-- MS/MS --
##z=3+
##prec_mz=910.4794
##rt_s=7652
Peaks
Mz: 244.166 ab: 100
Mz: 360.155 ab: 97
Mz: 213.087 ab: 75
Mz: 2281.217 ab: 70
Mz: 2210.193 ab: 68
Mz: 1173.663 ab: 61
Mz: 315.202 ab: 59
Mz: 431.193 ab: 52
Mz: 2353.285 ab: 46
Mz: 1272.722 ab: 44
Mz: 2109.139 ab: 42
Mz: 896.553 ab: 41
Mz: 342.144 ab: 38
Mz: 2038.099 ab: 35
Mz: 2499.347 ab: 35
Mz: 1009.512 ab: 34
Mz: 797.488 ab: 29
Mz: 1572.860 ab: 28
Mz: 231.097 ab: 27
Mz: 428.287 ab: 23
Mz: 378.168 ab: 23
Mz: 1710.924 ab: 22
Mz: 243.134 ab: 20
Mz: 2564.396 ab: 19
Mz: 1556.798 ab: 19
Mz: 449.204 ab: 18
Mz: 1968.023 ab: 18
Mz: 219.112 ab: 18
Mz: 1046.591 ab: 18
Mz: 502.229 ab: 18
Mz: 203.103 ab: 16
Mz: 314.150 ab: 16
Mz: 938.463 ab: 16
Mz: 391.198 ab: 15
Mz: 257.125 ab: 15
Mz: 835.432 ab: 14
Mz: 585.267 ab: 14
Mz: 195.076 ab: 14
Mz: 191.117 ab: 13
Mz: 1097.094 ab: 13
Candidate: ETFAATASQLHSNVVNYVQQILAPK (secure)
Theoretical neutral mass: 2728.4184 Da | Precursor mass error: -0.8 ppm | Bond coverage: 14 of 24 | From protein: Aminopeptidase B (Rnpep, Q6P7D2) | Organism: Rattus norvegicus | Order not shown by the fragments: E1-T2, S8-H11, S12-V14, N16-Y17, Q19-I21, P24-K25
Assigned peaks: 244.166 y(2), 360.155 b(3)-H2O, 213.087 b(2)-H2O, 2281.217 y(21), 2210.193 y(20), 1173.663 y(10), 315.202 y(3), 431.193 b(4)-H2O, 1272.722 y(11), 2109.139 y(19), 896.553 y(8), 2038.099 y(18), 2499.347 y(23), 797.488 y(7), 1572.860 y(14), 231.097 b(2), 428.287 y(4), 378.168 b(3), 1556.798 b(15), 449.204 b(4), 219.112 internal-FA, 502.229 b(5)-H2O, 203.103 a(2), 391.198 internal-YVQ, 257.125 internal-QQ, 191.117 internal-FA-CO, 1097.094 y(20)-NH3++

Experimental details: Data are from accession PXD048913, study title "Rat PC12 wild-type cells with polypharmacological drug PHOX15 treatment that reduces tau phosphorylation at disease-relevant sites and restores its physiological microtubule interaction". Species: Rattus norvegicus. Proteins were cut into peptides with trypsin. The peptides were measured on Q Exactive.